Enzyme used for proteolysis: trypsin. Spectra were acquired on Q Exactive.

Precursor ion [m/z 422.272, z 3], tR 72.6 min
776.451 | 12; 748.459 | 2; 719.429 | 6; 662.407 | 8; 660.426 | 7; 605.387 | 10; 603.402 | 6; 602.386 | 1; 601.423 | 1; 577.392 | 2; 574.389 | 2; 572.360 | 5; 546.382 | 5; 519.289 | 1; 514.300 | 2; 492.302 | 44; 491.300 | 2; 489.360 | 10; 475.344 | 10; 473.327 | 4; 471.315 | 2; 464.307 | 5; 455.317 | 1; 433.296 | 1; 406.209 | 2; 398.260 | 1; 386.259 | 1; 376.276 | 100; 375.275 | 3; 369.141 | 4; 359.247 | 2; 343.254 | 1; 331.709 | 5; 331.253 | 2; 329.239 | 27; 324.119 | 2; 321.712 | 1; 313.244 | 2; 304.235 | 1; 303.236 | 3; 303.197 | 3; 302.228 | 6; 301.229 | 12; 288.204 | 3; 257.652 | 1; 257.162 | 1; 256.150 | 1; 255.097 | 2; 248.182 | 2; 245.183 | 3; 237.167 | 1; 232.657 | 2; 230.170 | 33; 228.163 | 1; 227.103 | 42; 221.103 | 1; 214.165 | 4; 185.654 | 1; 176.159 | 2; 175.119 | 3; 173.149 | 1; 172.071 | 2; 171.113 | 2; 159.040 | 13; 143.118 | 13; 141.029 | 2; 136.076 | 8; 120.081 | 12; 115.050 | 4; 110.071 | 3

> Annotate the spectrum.
- internal GG, 115.05
- imm. Y, 136.08
- internal LG-CO, 143.12
- internal LG, 171.11
- internal GGG, 172.07
- intact tag, 230.17
- y2++, 245.18
- b1, 329.24
- y1-NH3, 359.25
- y1, 376.28
- a2, 464.31
- y2, 489.36
- b2, 492.30
- y3, 546.38
- a3, 577.39
- y4, 603.40
- b3, 605.39
- y5, 660.43
- b4, 662.41
- b5, 719.43
- a6, 748.46
- b6, 776.45

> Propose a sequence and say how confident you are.
[+229.1629]-VYLGGGLK[+229.1629]
Estimated confidence: very strong, 99%

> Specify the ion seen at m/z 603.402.
At m/z 603.402: y4, corresponding to the last 4 residues (GGLK), charge 1+.

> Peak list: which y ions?
y1, y2, y3, y4 and y5.